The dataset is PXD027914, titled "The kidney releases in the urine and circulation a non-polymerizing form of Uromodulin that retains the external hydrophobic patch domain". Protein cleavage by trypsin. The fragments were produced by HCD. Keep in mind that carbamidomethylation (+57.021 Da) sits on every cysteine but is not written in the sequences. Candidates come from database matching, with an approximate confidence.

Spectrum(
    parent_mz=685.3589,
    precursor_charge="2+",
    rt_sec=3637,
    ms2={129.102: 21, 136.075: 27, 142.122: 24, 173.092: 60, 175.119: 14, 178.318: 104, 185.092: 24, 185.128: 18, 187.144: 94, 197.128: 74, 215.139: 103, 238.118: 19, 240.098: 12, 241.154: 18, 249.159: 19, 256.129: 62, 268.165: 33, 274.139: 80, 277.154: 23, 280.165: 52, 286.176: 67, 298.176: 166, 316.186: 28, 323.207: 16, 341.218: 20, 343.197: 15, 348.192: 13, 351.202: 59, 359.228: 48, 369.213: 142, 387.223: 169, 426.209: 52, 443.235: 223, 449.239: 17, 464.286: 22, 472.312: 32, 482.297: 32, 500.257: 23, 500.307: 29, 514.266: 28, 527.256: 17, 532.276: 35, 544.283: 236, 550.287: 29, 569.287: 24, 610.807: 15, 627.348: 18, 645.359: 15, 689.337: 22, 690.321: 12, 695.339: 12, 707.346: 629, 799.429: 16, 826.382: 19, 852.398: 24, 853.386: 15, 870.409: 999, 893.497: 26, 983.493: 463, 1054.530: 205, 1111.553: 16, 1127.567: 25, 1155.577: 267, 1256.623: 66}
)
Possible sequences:
1) ITTALYYTPNGR: 90%
2) LTTALYYTPNGR: 10%
Mass alone cannot separate the I and L versions.
Modifications: none | Chemical formula: C62H96N16O19 | Mass error: -0.4 ppm | Share of listed intensity explained: 87% | Bonds covered: 9 of 11 | Order not shown by the fragments: P9-G11
Annotation for the leading candidate: 870.409 y7, 707.346 y6, 983.493 y8, 1155.577 y10, 544.283 y5, 443.235 y4, 1054.530 y9, 387.223 b4, 298.176 b3-18, 369.213 b4-18, 215.139 b2, 187.144 a2, 274.139 int TTA, 197.128 b2-18, 286.176 int TAL, 1256.623 y11, 256.129 int TTA-18, 173.092 int TA, 426.209 y4-17, 359.228 a4, 268.165 int TAL-18, 482.297 b5-18, 472.312 a5, 500.307 b5, 316.186 b3, 136.075 imm. Y, 852.398 y7-18, 569.287 y10-18(2+), 277.154 int LY, 689.337 y6-18, 249.159 int LY-28, 185.128 int AL, 449.239 int TALY, 527.256 y5-17, 853.386 y7-17, 645.359 b6-18, 175.119 y1, 348.192 int ALY, 690.321 y6-17